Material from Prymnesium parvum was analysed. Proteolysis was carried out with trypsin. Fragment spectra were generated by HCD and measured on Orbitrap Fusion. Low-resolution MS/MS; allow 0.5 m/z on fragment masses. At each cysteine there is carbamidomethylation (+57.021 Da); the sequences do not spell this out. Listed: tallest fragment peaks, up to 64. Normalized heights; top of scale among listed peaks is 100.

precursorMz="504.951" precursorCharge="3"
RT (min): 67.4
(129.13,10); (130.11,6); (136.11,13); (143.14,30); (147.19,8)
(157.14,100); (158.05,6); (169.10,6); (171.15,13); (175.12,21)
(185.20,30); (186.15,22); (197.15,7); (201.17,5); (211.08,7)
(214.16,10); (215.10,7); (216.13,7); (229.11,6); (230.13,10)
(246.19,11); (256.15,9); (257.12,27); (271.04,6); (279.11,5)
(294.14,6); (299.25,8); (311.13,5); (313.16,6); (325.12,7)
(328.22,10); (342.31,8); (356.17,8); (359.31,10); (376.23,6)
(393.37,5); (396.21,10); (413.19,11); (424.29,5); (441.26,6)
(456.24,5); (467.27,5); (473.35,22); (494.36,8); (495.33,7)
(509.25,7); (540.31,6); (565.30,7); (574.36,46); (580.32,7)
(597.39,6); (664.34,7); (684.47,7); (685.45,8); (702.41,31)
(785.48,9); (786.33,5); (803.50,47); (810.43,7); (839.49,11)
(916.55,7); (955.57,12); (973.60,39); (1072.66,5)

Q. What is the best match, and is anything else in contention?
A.
1. AIAANVGITQTNLAR	99%

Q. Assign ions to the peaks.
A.
* 157.14 = a2 or y1-H2O
* 803.50 = y7
* 574.36 = y5
* 973.60 = y9
* 702.41 = y6
* 185.20 = b2
* 473.35 = y4
* 175.12 = y1
* 955.57 = y9-H2O
* 246.19 = y2
* 359.31 = y3
* 256.15 = b3
* 785.48 = y7-H2O
* 685.45 = y6-NH3
* 356.17 = b8++
* 299.25 = b7++ or a4
* 342.31 = y3-NH3
* 916.55 = y8
* 580.32 = b7-NH3
* 684.47 = y6-H2O
* 441.26 = b5
* 597.39 = b7
* 540.31 = b6
* 1072.66 = y10
* 424.29 = b5-NH3
* 786.33 = y7-H2O isotope

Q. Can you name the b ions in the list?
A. b2, b3, b5, b6, b7 and b8.

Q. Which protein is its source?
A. Uncharacterized protein (AB1Y20_019981, A0AB34JTT7), residues 853 to 867.

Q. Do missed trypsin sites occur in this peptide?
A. None.